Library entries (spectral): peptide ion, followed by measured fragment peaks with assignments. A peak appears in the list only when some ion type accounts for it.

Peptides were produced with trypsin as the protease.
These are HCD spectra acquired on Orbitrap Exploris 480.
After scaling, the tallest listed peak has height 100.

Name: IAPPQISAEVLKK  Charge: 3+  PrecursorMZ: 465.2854
275.208 = 10 y2
282.181 = 4 b3
323.171 = 12 int PPQ
388.293 = 8 y3
403.912 = 49 y11+++
436.255 = 7 int PPQI
487.361 = 10 y4
499.802 = 4 y9-NH3++
507.294 = 5 b5
523.288 = 4 int PPQIS
556.838 = 28 y10++
594.325 = 6 int PPQISA
596.358 = 4 y11-H2O++
605.364 = 100 y11++
616.404 = 5 y5
640.886 = 6 y12++
687.444 = 7 y6
774.473 = 12 y7
887.560 = 8 y8
1112.669 = 9 y10
Match probability: 0.99

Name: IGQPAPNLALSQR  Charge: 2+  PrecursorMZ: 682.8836
271.176 = 7 a3
299.171 = 29 b3
303.177 = 2 y2
325.189 = 4 int PNL
354.176 = 6 int GQPA
390.212 = 8 y3
396.222 = 3 b4
439.270 = 2 a5
449.759 = 40 y8++
467.260 = 8 b5
485.276 = 5 y9++
503.297 = 7 y4
525.290 = 2 y10-NH3++
533.804 = 31 y10++
574.330 = 13 y5
588.827 = 14 y11-H2O++
687.417 = 5 y6
801.460 = 4 y7
898.510 = 62 y8
969.549 = 10 y9
1049.571 = 2 y10-NH3
1066.601 = 100 y10
1251.669 = 2 y12
Match probability: 0.99

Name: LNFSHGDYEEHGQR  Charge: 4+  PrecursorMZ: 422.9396
360.200 = 85 y3
409.846 = 70 y10+++
438.851 = 93 y11+++
487.875 = 100 y12+++
497.262 = 63 y4
525.894 = 89 y13+++
545.728 = 93 y9++
614.252 = 88 y10++
657.779 = 59 y11++
Match probability: 0.98